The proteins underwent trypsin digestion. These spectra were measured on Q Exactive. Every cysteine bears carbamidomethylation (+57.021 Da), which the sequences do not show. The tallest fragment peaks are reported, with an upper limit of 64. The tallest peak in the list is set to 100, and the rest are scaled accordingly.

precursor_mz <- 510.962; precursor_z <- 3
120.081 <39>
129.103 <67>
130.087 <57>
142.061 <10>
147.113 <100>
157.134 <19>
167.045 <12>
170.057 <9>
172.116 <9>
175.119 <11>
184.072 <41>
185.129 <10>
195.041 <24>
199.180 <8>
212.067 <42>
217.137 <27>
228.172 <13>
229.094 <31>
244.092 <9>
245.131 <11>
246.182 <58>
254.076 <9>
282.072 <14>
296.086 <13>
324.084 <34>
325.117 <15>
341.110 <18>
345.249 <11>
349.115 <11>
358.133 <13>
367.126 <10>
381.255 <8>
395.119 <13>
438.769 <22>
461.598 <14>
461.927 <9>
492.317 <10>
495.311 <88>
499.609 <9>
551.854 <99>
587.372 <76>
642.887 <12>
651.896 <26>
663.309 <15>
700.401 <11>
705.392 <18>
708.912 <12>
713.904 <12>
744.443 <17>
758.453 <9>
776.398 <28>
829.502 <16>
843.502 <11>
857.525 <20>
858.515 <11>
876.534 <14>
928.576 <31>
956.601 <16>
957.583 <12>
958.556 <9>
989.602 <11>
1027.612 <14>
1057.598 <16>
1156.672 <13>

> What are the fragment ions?
  147.113 y1
  551.854 y9²⁺
  495.311 y8²⁺
  587.372 y10²⁺
  129.103 y1-H2O
  246.182 y2
  130.087 y1-NH3
  212.067 b2-NH3
  120.081 immonium F
  229.094 b2
  651.896 y11²⁺
  438.769 y7²⁺
  157.134 int. AL-CO
  341.110 b3-NH3
  876.534 y7
  228.172 y2-H2O
  358.133 b3
  642.887 y11-H2O²⁺
  708.912 y12²⁺
  345.249 y3
  858.515 y7-H2O
  700.401 y12-NH3²⁺
  492.317 y4
  185.129 int. AL
  244.092 int. NE
  381.255 y6²⁺

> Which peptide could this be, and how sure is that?
NNEALLDRIFVVK 0.99

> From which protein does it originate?
Serine/threonine protein kinase (VL15_05485, A0A0J5XAZ1, Burkholderia cepacia), residues 312 to 324 (not unique: other genes encoding it, 6).

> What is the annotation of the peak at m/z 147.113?
The peak at m/z 147.113 comes from y1, that is, the last residue (K), charge 1+.

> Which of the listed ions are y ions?
y1, y2, y3, y4, y6, y7, y8, y9, y10, y11 and y12.